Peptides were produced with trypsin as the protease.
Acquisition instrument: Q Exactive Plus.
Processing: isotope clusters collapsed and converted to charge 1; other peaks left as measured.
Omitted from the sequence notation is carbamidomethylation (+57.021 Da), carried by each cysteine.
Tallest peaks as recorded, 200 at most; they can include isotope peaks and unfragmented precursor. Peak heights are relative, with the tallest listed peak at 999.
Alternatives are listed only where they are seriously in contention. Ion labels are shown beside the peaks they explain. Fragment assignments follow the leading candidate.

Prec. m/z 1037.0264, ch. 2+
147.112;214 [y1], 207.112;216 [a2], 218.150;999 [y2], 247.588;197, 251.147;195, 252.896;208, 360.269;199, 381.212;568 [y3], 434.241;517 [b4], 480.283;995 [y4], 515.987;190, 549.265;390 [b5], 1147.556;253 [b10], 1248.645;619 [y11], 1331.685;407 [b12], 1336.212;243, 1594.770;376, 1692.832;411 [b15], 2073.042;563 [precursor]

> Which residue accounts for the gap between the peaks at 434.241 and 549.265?
The distance between the peaks is 115.024, which fits the residue mass of aspartate (D), 115.027.

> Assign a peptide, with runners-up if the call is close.
AYKADLYGQHAIFDVYAK
Certainty: confident, 99%

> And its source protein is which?
50S ribosomal protein L3 (rpl3p, A0A060HGI5), residues 90 to 107.

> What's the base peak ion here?
For m/z 218.150, the assignment is y2: the last 2 residues (AK), charge 1+.

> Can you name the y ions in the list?
y1, y2, y3, y4 and y11.